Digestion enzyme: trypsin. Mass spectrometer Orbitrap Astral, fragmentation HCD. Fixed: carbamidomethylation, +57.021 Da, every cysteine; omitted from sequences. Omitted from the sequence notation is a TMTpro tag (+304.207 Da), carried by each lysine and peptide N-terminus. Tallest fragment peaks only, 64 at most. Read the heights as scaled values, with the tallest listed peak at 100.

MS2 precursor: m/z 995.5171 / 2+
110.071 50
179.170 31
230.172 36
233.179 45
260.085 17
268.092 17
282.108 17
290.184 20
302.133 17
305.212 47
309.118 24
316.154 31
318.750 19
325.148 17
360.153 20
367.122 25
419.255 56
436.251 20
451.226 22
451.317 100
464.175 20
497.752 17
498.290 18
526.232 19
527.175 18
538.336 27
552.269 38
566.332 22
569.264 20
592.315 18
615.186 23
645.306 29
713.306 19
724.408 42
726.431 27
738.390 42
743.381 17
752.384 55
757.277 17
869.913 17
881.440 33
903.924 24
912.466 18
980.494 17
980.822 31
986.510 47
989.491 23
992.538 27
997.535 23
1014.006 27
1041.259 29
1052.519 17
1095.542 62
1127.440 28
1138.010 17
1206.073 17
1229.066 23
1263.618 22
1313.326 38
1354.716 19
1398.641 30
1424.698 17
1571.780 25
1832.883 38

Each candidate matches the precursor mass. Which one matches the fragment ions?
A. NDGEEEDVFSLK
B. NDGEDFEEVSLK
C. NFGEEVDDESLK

C, sequence NFGEEVDDESLK.

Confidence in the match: 0.99
Assignments: 451.317 = y1+ | 1424.698 = y10+ | 1571.780 = y11+ | 419.255 = b1+ | 566.332 = b2+ | 752.384 = b4+ | 881.440 = b5+ | 980.494 = b6+ | 1095.542 = b7+ | 992.538 = y6-H2O+ | 538.336 = a2+ | 986.510 = parent-H2O++ | 305.212 = tag ion